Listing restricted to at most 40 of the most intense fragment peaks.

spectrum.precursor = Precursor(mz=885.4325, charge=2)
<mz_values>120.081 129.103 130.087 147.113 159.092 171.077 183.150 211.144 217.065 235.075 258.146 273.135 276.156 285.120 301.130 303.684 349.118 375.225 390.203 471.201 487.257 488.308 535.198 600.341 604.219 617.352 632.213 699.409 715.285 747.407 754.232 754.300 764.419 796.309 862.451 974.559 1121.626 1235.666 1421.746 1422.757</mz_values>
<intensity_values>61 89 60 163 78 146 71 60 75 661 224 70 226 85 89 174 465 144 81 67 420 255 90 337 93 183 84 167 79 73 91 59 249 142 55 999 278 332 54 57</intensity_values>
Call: M[Oxidation]SNWNFPIFELVEK
Conf.: 99%
Close rivals: none close
Modifications: oxidation on M1 | Monoisotopic mass: 1768.8494 Da | Precursor mass error: +0.6 ppm | Matched intensity: 91% | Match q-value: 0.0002 | Source protein: cGMP-inhibited 3',5'-cyclic phosphodiesterase 3B (PDE3B, Q13370) | Organism: Homo sapiens | Order not fixed by the main ion series: M1-S2, P7-I8
Annotated peaks:
| m/z | ion |
|---|---|
| 974.559 | y8 |
| 235.075 | b2 |
| 349.118 | b3 |
| 487.257 | internal PIFE |
| 600.341 | internal PIFEL |
| 1235.666 | y10 |
| 1121.626 | y9 |
| 488.308 | y4 |
| 764.419 | y6 |
| 276.156 | y2 |
| 258.146 | y2-18 |
| 617.352 | y5 |
| 699.409 | internal PIFELV |
| 147.113 | y1 |
| 171.077 | b2-64 |
| 375.225 | y3 |
| 796.309 | b6 |
| 535.198 | b4 |
| 301.130 | internal NW |
| 129.103 | y1-18 |
| 285.120 | b3-64 |
| 632.213 | b5-17 |
| 390.203 | internal IFE |
| 159.092 | W immonium |
| 217.065 | b2-18 |
| 183.150 | internal PI-28 |
| 273.135 | internal NW-28 |
| 471.201 | b4-64 |
| 120.081 | F immonium |
| 211.144 | internal PI |
| 130.087 | y1-17 |
| 1422.757 | y11+i |
| 1421.746 | y11 |

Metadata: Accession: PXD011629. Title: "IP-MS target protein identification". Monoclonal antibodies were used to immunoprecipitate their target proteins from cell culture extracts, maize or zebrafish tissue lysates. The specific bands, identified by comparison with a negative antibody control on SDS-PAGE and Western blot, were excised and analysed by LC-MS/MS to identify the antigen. Sample details: material: SDS-PAGE gel band of immunoprecipitate; treatment: immunoprecipitation with monoclonal antibody; extract: antibody pull-down, in-gel digest. The proteins were cleaved with trypsin. Fragmentation was carried out by HCD.